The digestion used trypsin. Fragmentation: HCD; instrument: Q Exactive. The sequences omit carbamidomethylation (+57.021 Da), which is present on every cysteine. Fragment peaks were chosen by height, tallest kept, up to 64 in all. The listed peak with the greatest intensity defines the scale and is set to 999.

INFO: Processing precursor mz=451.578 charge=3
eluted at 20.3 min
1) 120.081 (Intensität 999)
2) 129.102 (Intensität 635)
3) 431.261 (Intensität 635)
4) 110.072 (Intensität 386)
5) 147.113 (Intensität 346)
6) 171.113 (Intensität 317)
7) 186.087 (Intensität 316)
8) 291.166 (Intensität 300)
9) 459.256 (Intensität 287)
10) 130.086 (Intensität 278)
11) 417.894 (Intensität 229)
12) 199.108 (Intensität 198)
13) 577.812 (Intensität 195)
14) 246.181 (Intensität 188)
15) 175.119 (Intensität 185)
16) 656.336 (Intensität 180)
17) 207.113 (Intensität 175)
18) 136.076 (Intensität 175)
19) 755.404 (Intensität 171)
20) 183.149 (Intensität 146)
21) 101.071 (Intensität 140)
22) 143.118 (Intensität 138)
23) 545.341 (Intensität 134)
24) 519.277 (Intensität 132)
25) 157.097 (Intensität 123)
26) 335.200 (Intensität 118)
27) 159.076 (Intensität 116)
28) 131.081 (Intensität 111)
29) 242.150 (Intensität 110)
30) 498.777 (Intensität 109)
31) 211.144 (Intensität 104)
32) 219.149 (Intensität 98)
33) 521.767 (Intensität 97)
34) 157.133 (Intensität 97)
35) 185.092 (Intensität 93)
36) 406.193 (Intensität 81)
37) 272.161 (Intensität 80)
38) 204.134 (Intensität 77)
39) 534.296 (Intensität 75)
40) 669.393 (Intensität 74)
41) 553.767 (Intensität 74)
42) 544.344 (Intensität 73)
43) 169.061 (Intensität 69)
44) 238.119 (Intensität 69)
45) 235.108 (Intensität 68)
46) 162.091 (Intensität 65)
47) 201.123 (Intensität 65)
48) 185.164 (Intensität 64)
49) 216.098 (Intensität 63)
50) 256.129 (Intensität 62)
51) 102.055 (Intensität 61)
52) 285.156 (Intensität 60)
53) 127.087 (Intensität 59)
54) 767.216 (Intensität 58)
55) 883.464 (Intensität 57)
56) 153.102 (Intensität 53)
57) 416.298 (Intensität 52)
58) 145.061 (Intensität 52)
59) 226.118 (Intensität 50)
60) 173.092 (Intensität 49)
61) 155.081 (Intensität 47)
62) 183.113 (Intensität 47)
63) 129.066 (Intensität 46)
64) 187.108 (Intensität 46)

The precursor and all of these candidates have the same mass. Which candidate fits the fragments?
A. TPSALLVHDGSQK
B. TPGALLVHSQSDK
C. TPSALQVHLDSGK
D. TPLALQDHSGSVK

Candidate C. Tally of matched b and y ions: 6 for A, 4 for B, 12 for C and 4 for D.

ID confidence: near certain
Labelled peaks:
m/z 101.071: imm. Q
m/z 110.072: imm. H
m/z 129.102: y(1)-H2O
m/z 130.086: y(1)-NH3
m/z 147.113: y(1)
m/z 171.113: a(2)
m/z 187.108: y(2)-NH3
m/z 199.108: b(2)
m/z 204.134: y(2)
m/z 238.119: internal-PSA-H2O
m/z 256.129: internal-PSA
m/z 272.161: internal-SAL
m/z 291.166: y(3)
m/z 406.193: y(4)
m/z 417.894: y(12)³⁺
m/z 498.777: y(9)²⁺
m/z 519.277: y(5)
m/z 534.296: y(10)²⁺
m/z 577.812: y(11)²⁺
m/z 656.336: y(6)
m/z 755.404: y(7)
m/z 883.464: y(8)